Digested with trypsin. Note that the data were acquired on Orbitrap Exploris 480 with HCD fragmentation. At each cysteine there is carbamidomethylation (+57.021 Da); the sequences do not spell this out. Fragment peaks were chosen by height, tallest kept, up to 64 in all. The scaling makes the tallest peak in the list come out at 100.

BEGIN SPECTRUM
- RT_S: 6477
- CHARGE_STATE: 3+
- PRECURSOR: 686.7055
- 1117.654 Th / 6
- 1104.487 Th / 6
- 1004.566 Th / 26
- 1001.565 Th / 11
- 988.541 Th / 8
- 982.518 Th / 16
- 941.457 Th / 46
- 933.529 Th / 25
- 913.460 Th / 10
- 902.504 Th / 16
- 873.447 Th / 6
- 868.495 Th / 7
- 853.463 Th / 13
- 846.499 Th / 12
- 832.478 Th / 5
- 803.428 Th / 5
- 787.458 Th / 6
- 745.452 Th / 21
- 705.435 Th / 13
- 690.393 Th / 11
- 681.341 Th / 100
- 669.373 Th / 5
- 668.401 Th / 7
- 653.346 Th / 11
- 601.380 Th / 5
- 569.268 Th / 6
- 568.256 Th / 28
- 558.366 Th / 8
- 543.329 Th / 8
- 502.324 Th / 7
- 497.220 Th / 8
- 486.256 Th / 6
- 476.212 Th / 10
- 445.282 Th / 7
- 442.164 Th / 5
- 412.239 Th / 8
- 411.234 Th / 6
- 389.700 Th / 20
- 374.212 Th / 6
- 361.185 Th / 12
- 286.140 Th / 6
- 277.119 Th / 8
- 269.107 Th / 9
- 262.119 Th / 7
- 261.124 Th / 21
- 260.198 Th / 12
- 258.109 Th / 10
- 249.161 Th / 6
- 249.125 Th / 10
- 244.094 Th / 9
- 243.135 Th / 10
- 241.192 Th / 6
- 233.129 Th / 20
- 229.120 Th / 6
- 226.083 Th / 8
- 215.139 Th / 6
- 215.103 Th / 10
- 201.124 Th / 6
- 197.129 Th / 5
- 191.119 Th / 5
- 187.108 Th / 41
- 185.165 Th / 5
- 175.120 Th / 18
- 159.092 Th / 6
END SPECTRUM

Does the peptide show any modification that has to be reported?
None to report.

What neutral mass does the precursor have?
2057.095 Da, the result of (m/z minus 1.00728) times 3.

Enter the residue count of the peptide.
Length: 19 residues.

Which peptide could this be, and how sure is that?
1. HMLDALPYIASTGSVELIK 0.99

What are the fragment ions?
{"y2 +IK": 260.198, "y4 +EL": 502.324, "y7 +GSV": 745.452, "y8 +T": 846.499, "y9 +S": 933.529, "y10 +A": 1004.566, "y11 +I": 1117.654, "b2 +HM": 269.107, "b4 +LD": 497.220, "b5 +A": 568.256, "b6 +L": 681.341, "b7++ +P": 389.700, "b8 +Y": 941.457, "a6": 653.346, "a8": 913.460, "int(SV)": 187.108, "int(LD-CO)": 201.124, "int(EL-CO)": 215.139, "int(LD)": 229.120, "int(PY-CO)": 233.129, "int(EL)": 243.135, "int(PY)": 261.124}